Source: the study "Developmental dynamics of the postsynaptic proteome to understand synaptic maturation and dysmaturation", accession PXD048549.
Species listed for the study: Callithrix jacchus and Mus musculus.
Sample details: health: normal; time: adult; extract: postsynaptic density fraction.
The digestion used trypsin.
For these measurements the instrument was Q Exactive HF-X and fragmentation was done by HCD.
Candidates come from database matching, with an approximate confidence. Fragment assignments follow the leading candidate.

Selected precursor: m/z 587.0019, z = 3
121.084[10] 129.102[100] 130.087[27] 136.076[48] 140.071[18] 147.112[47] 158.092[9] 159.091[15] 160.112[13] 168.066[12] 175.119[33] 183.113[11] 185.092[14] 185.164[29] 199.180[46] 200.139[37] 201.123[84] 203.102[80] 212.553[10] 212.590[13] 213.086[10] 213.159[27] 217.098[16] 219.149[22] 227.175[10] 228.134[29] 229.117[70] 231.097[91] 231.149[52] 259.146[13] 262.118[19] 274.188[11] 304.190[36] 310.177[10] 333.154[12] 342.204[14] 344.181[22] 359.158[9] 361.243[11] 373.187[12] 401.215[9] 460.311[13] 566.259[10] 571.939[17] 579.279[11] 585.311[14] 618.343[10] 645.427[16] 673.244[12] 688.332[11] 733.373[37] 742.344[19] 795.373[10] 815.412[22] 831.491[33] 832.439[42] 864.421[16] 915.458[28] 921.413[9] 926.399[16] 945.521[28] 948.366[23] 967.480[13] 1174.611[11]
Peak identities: 129.10 -> y(1)-H2O; 130.09 -> y(1)-NH3; 147.11 -> y(1); 203.10 -> a(2); 213.09 -> b(2)-H2O; 231.10 -> b(2); 344.18 -> b(3); 361.24 -> y(3); 460.31 -> y(4); 645.43 -> y(6); 815.41 -> b(7); 831.49 -> y(8)
Top hit: TELLKDDIGEGKVTLK
Est. probability: 99%
Molecular formula: C77H135N19O27; Precursor error: +3.6 ppm; Intensity explained: 30%; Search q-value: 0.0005; Protein match: Myelin-oligodendrocyte glycoprotein (MOG, Q29ZQ1); Location: 96-111; Taxon: Callithrix jacchus; Neutral mass: 1757.984 Da; Order not shown by the fragments: T1-E2, L4-D7, G9-E10, G11-K12, T14-L15
Likely interfering peptide: DLIVDQTIEK, charge 2, m/z 587.32; its peaks: 229.12 -> b(2); 342.20 -> b(3); 618.34 -> y(5); 733.37 -> y(6); 832.44 -> y(7); 945.52 -> y(8)